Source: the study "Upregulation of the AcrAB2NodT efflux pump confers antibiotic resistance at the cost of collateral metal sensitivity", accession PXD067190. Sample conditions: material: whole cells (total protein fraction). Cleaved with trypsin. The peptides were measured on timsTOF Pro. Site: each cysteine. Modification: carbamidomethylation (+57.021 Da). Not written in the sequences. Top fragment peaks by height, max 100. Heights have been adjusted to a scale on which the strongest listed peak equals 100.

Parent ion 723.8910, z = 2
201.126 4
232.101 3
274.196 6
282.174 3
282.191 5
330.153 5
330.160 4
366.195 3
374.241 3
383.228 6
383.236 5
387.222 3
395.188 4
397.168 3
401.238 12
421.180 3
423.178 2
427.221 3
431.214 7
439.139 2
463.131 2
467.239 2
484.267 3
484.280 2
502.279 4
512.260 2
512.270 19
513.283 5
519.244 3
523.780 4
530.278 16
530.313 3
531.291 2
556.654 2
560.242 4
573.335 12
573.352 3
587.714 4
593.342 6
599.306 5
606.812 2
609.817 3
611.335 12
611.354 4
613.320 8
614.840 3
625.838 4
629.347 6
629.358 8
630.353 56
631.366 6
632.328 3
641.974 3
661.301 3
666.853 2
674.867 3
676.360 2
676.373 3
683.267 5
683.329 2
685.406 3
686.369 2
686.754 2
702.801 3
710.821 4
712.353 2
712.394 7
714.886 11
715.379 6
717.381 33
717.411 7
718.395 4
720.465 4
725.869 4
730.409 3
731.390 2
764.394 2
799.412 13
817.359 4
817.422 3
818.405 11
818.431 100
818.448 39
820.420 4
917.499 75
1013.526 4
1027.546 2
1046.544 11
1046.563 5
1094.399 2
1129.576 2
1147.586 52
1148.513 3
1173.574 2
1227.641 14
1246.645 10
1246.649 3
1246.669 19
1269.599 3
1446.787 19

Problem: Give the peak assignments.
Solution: 573.335 = y5, 630.353 = y6 +G, 717.381 = y7 +S, 818.431 = y8 +T, 917.499 = y9 +V, 1046.544 = y10 +E, 523.780 = y10++, 1147.586 = y11 +T, 1246.669 = y12 +V, 201.126 = b2 +VT, 401.238 = b4 +VT, 530.278 = b5 +E, 629.347 = b6 +V, 730.409 = b7 +T, 817.422 = b8 +S, 613.320 = y6-NH3, 1129.576 = y11-H2O, 614.840 = y12-H2O++, 383.228 = b4-H2O, 512.270 = b5-H2O, 611.335 = b6-H2O, 712.394 = b7-H2O, 799.412 = b8-H2O, 714.886 = prec-H2O++, 715.379 = prec-NH3++, 431.214 = int. TVTE

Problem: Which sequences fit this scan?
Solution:
1) VTVTEVTSGGIEVR, 0.99

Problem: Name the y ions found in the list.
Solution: y5, y6, y7, y8, y9, y10, y11 and y12.

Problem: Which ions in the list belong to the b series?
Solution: b2, b4, b5, b6, b7 and b8.

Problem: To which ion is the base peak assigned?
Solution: m/z 818.431: y8, the last 8 residues (TSGGIEVR), charge 1+.

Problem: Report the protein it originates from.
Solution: 30S ribosomal protein S1 (CA606_16310, A0A290MP59), residues 464 to 477 (shared; other genes: 1).